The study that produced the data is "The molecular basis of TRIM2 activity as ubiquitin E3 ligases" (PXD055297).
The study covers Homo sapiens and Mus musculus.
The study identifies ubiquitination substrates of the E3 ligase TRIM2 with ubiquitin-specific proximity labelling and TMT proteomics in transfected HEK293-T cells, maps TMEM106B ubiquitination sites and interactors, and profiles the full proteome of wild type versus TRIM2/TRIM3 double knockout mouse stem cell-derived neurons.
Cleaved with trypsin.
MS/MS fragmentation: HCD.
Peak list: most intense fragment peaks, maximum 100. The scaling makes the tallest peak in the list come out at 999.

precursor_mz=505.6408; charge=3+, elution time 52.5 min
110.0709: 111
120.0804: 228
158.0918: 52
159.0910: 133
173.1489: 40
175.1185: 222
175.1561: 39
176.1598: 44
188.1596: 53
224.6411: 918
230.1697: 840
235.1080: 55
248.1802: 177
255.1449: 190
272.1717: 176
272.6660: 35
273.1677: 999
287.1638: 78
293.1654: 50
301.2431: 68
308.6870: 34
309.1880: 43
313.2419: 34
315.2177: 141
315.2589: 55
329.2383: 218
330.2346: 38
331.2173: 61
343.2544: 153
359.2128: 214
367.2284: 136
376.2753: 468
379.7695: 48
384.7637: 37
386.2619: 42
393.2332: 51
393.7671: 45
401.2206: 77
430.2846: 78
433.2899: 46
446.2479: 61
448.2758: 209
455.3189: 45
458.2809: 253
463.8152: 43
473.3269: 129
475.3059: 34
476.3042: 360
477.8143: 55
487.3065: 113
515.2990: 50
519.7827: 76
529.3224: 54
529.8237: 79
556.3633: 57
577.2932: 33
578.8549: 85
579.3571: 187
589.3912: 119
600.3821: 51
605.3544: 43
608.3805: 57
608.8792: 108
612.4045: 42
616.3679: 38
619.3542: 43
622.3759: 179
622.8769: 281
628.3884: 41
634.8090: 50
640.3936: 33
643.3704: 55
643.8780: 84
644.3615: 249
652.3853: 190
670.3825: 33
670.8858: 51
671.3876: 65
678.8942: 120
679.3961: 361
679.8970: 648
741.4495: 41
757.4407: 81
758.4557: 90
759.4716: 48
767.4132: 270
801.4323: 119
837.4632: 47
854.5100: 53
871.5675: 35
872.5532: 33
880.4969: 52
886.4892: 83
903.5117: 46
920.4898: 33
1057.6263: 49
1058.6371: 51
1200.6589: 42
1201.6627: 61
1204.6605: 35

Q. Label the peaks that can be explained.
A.
  175.1185 y(1) +R
  272.1717 y(2) +P
  315.2177 y(3)++ +K[TMT6plex]
  871.5675 y(5) +LE
  1057.6263 y(6) +W
  529.3224 y(6)++
  578.8549 y(7)++ +V
  359.2128 b(1) +[TMT6plex]-E
  458.2809 b(2) +V
  644.3615 b(3) +W
  757.4407 b(4) +L
  886.4892 b(5) +E
  622.3759 b(6)++ +K[TMT6plex]
  158.0918 y(1)-NH3
  255.1449 y(2)-NH3
  612.4045 y(3)-NH3
  741.4495 y(4)-NH3
  331.2173 a(1)
  430.2846 a(2)
  616.3679 a(3)
  159.0910 imm(W)
  230.1697 tag ion
  1058.6371 y(6) isotope

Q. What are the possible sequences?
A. [TMT6plex]-EVWLEK[TMT6plex]PR
Certainty: 99%
Next best: none